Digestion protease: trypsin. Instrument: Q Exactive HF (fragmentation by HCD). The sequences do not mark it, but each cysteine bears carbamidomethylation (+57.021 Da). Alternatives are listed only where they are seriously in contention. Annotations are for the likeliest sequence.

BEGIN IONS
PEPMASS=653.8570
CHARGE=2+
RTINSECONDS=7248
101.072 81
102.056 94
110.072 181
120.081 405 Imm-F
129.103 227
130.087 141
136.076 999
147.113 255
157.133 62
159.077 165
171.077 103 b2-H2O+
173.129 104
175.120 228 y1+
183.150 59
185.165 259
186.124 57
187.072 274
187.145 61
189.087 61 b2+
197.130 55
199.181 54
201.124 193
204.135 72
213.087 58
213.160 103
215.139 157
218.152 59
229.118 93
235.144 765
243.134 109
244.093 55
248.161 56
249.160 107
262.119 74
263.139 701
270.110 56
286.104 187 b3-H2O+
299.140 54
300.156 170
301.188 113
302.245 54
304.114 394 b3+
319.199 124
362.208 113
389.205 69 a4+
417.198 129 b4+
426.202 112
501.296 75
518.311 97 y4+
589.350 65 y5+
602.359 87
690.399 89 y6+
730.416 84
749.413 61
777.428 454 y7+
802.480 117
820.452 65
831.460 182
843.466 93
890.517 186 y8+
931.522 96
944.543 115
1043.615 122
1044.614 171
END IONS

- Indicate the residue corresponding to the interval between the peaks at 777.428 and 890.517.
  A difference of 113.089 is observed; it matches leucine or isoleucine (L/I), residue mass 113.084.

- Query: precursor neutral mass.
  Result 1305.699 Da; calc: (m/z − 1.00728) × 2.

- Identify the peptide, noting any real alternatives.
  STDLISTAPFVR
Probability: 99%